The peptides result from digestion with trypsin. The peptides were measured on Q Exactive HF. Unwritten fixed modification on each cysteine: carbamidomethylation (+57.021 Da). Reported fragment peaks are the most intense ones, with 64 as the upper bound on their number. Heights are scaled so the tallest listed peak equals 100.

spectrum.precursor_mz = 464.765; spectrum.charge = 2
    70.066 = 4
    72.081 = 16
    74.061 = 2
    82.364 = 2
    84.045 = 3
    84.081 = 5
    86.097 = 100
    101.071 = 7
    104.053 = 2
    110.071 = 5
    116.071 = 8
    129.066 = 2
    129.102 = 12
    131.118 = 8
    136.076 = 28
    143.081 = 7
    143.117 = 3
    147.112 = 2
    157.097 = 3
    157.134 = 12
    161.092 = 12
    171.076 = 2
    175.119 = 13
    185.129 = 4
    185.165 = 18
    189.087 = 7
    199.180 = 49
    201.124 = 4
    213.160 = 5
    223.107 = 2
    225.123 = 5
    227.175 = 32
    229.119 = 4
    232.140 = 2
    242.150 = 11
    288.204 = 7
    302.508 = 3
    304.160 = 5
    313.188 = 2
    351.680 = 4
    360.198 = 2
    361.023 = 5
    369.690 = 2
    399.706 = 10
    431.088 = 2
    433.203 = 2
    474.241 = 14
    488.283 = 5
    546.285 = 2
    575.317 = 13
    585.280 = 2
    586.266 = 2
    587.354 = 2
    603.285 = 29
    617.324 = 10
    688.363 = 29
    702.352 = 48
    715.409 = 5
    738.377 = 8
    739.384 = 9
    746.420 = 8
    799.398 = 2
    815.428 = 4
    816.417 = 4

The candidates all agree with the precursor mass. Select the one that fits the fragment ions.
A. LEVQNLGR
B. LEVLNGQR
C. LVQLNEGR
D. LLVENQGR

D

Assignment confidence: 99%
Marked peaks: 72.081 [imm V], 84.045 [imm E-H2O], 86.097 [imm L/I], 101.071 [imm Q], 175.119 [y1], 185.165 [internal-LV-CO], 199.180 [a2], 201.124 [internal-VE-CO], 213.160 [internal-LV], 227.175 [b2], 229.119 [internal-VE], 232.140 [y2], 351.680 [y6++], 360.198 [y3], 399.706 [y7-NH3++], 474.241 [y4], 603.285 [y5], 702.352 [y6]